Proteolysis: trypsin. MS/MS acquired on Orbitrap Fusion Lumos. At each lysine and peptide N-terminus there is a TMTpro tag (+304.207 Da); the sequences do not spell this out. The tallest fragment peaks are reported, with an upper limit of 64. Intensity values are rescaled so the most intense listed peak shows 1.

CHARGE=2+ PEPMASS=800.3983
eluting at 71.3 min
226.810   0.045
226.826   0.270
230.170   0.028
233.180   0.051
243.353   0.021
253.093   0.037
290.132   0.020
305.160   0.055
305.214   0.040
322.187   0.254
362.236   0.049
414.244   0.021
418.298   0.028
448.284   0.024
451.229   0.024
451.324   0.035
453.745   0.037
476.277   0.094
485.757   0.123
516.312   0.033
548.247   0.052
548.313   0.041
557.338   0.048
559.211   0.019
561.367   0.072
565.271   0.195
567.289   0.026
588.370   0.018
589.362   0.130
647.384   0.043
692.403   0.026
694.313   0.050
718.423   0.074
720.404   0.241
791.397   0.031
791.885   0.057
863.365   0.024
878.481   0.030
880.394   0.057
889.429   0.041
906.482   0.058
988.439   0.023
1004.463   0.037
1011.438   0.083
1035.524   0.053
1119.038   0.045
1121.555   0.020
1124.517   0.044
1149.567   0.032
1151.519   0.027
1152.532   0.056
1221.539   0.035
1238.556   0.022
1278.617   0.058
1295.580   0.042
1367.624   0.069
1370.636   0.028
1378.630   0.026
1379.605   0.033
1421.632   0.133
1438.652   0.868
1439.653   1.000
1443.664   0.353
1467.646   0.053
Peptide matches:
1) GNIMWENEFR (99%)
PTMs: only the fixed ones | Share of listed intensity explained: 33% | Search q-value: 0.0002
Fragment annotation:
322.187: y2
451.229: y3
565.271: y4
694.313: y5
880.394: y6
1011.438: y7
1124.517: y8
1238.556: y9
362.236: b1
476.277: b2
589.362: b3
720.404: b4
906.482: b5
1035.524: b6
1149.567: b7
1278.617: b8
305.160: y2-NH3
548.247: y4-NH3
863.365: y6-NH3
1221.539: y9-NH3
448.284: a2
561.367: a3
692.403: a4
878.481: a5
791.397: precursor-H2O^2
791.885: precursor-NH3^2
559.211: int. WENE
305.214: cleaved tag